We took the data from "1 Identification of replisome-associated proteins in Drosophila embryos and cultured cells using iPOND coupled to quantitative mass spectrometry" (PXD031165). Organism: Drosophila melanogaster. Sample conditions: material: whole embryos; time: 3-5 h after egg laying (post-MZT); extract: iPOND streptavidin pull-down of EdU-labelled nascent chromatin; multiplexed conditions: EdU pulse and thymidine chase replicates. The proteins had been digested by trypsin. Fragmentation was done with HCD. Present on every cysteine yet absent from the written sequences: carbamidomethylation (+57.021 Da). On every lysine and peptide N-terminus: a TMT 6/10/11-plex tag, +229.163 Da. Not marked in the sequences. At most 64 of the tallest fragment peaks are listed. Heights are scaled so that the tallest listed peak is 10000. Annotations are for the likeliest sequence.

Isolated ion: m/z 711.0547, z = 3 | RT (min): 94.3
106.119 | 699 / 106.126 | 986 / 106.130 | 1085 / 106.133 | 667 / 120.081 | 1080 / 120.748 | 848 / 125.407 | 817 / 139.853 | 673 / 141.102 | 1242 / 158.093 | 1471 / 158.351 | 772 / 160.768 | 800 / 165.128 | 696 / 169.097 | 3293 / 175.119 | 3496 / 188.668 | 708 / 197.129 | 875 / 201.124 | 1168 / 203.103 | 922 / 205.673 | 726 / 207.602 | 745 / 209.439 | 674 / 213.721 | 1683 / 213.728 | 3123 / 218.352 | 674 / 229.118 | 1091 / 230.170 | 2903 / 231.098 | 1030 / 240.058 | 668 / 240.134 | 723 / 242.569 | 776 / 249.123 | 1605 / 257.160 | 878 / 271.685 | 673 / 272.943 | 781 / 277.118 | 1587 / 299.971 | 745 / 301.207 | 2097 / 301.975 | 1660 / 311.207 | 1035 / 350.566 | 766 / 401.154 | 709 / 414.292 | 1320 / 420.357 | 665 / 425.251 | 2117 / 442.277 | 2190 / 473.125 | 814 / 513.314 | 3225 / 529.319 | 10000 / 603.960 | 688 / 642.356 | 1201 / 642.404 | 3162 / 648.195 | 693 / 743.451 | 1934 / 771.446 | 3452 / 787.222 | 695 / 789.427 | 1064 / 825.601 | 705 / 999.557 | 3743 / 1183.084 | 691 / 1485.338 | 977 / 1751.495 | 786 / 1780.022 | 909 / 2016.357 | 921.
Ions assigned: 175.119: y1+ +R; 442.277: y4+ +PAV; 513.314: y5+ +A; 257.160: y5++; 642.356: y6+ +E; 789.427: y7+ +F; 301.207: b1+ +A; 414.292: b2+ +L; 529.319: b3+ +D; 642.404: b4+ +I; 771.446: b5+ +E; 999.557: b7+ +LD; 158.093: y1-NH3+; 425.251: y4-NH3+; 743.451: a5+; 141.102: AP-CO internal; 169.097: AP internal; 201.124: LD-CO internal; 203.103: TE-CO internal; 229.118: LD internal; 231.098: TE internal; 240.134: APA internal; 249.123: EF-CO internal; 277.118: EF internal; 120.081: imm F; 230.170: whole tag
First choice: ALDIELDITEFEAPAVR
Reliability: very high, 99%
Modifications: only the fixed ones | Chemical formula: C93[13C]4H156N21[15N]O31 | Precursor error: +0.5 ppm